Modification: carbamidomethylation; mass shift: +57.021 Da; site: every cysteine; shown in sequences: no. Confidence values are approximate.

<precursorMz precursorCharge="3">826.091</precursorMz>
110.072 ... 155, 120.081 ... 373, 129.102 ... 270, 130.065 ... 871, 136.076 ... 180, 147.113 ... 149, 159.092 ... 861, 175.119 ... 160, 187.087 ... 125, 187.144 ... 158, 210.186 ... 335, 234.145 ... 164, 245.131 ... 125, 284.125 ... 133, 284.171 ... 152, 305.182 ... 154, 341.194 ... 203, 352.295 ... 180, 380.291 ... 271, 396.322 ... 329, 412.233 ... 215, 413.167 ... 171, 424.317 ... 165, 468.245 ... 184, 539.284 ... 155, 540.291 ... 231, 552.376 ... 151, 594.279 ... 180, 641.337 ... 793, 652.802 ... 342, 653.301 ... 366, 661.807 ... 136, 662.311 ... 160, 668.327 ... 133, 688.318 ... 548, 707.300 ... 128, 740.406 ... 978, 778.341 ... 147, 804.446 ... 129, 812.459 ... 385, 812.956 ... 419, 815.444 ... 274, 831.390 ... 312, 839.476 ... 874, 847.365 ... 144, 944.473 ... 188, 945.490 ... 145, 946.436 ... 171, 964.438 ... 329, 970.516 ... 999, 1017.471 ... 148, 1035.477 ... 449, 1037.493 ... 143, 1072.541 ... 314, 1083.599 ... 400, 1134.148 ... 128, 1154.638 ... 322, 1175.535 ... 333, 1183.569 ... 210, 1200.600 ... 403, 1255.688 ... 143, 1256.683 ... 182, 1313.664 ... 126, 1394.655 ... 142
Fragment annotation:
- y1 +K, 147.113
- y2 +H, 284.171
- y3 +G, 341.194
- y4 +A, 412.233
- y5 +Q, 540.291
- y6 +T, 641.337
- y7 +V, 740.406
- y8 +V, 839.476
- y9 +M, 970.516
- y10 +L, 1083.599
- y11 +A, 1154.638
- y12 +T, 1255.688
- b7, 778.341
- b9 +SV, 964.438
- b10 +A, 1035.477
- y1-H2O, 129.102
- b8-H2O, 847.365
- b9-H2O, 946.436
- b10-H2O, 1017.471
- int. LM, 245.131
- int. PGE, 284.125
- int. PGEE, 413.167
- int. PGEEFF, 707.300
- imm(H), 110.072
- imm(F), 120.081
- imm(W), 159.092
- y12 isotope, 1256.683
Potential peptides:
#1 APGEEFFSVAWTALMVVTQAGHK | confident
Elemental formula: C114H170N28O32S
Theoretical neutral mass: 2475.2257 Da
Matched intensity: 50%
Order not shown by the fragments: A1-F7, S8-V9

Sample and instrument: The sample was taken from Homo sapiens. enzyme=trypsin. Frag. method: HCD.